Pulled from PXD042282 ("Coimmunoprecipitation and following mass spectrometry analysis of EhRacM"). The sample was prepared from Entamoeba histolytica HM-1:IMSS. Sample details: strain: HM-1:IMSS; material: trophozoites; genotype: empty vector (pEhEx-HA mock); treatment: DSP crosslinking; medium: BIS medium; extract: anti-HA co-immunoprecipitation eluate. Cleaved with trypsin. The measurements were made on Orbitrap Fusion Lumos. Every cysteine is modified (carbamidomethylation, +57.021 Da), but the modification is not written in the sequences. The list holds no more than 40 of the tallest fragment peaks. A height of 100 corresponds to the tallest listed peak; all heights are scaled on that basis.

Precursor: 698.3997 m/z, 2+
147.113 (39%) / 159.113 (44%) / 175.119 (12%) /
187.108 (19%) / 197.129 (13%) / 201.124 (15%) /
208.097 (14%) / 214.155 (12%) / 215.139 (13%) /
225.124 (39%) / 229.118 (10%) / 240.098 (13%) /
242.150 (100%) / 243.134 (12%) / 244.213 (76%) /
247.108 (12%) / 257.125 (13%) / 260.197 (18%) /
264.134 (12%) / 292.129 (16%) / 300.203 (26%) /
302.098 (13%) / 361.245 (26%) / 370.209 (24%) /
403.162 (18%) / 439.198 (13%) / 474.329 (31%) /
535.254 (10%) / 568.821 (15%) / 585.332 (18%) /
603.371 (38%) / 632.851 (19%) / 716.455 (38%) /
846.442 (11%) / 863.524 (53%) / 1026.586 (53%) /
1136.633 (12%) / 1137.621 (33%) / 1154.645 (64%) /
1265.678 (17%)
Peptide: LQQYFIELTLK
Match confidence: 99%
Mods: none | Formula: C67H106N14O18 | Calculated monoisotopic mass: 1394.7810 Da | Precursor mass error: +2.8 ppm | Matched intensity: 70% | Protein match: Unconventional myosin IB (EHI_110810, C4LUC7) | Location: 425-435 | Measured neutral mass: 1394.785 Da
Peaks accounted for:
147.113 (39%) y1 / 159.113 (44%) n/a / 175.119 (12%) n/a /
187.108 (19%) n/a / 197.129 (13%) int. LT-H2O / 201.124 (15%) n/a /
208.097 (14%) n/a / 214.155 (12%) a2 / 215.139 (13%) int. LT /
225.124 (39%) b2-NH3 / 229.118 (10%) n/a / 240.098 (13%) n/a /
242.150 (100%) b2 / 243.134 (12%) int. IE / 244.213 (76%) n/a /
247.108 (12%) n/a / 257.125 (13%) int. QQ / 260.197 (18%) y2 /
264.134 (12%) int. QY-CO / 292.129 (16%) int. QY / 300.203 (26%) n/a /
302.098 (13%) n/a / 361.245 (26%) y3 / 370.209 (24%) b3 /
403.162 (18%) n/a / 439.198 (13%) int. QYF / 474.329 (31%) y4 /
535.254 (10%) n/a / 568.821 (15%) y9-H2O^2 / 585.332 (18%) n/a /
603.371 (38%) y5 / 632.851 (19%) y10-H2O^2 / 716.455 (38%) y6 /
846.442 (11%) n/a / 863.524 (53%) y7 / 1026.586 (53%) y8 /
1136.633 (12%) y9-H2O / 1137.621 (33%) y9-NH3 / 1154.645 (64%) y9 /
1265.678 (17%) y10-NH3